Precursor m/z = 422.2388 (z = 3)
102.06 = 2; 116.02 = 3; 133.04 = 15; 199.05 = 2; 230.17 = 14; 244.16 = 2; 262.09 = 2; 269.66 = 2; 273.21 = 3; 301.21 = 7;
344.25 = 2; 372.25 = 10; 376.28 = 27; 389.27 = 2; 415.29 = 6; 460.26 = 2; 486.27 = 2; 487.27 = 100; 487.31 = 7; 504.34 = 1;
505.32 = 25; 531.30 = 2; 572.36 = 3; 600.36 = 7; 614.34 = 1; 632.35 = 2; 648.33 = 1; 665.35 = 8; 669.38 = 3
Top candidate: (tmt)-AADIC(cam)EK(tmt) 99%
Modified residues: a TMT 6/10/11-plex tag on the N-terminus, carbamidomethylation on C5 and a TMT 6/10/11-plex tag on K7 | Precursor mass error: +3.7 ppm | Matched intensity: 89% | Bonds covered: 6 of 6 | Protein match: Extracellular ligand-binding receptor (Dhaf_4926, B8G0I4) | Neutral mass: 1263.695 Da | Residues whose order the peaks leave open: none
Explained peaks:
102.06  imm(E)
133.04  imm(C(cam))
230.17  tag ion
244.16  y2-H2O++
273.21  a1
301.21  b1
344.25  a2
372.25  b2
376.28  y1
487.27  b3
487.31  y2-H2O
505.32  y2
572.36  a4
600.36  b4
648.33  y3-NH3
665.35  y3

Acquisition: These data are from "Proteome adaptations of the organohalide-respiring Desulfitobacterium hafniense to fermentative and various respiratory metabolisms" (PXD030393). Sample species: Desulfitobacterium hafniense DCB-2. Conditions of this sample: strain: DCB-2; material: cells; extract: OFF-Gel peptide fraction; fraction: 02. Protease: trypsin. The measurements used Orbitrap Fusion Lumos as the mass spectrometer and HCD for fragmentation.